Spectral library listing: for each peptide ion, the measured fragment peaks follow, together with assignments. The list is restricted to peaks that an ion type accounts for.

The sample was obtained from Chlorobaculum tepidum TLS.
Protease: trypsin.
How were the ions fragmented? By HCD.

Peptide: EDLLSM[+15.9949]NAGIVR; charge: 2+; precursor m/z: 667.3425
183.1127/18[int. LS-H2O] 199.1803/62[int. LL-CO] 201.1233/81[int. LS]
217.0821/57[a2+] 227.0663/153[b2-H2O+] 227.1755/26[int. LL]
229.1185/41[int. DL] 235.0748/27[int. SM[+15.9949]] 245.0768/566[b2+]
257.1609/20[y2-NH3+] 274.1874/102[y2+] 330.1667/32[a3+]
340.1504/86[b3-H2O+] 349.1172/16[int. SM[+15.9949]N] 356.1935/15[int. NAGI]
358.1615/250[b3+] 387.2721/25[y3+] 388.7082/31[y7++]
420.1522/14[int. SM[+15.9949]NA] 432.2239/31[y8++] 444.2933/182[y4+]
453.2357/27[b4-H2O+] 479.7623/17[y9-H2O++] 488.7669/29[y9++]
515.3304/122[y5+] 540.2672/20[b5-H2O+] 612.3480/26[y6-NH3+]
629.3732/289[y6+] 712.4105/180[y7-CH4SO+] 776.4083/155[y7+]
799.4424/999[y8-CH4SO+] 845.4292/24[y8-H2O+] 846.4198/36[y8-NH3+]
863.4405/749[y8+] 912.5258/312[y9-CH4SO+] 976.5246/203[y9+]
1025.6086/36[y10-CH4SO+] 1089.6113/23[y10+]
Reliability: 99%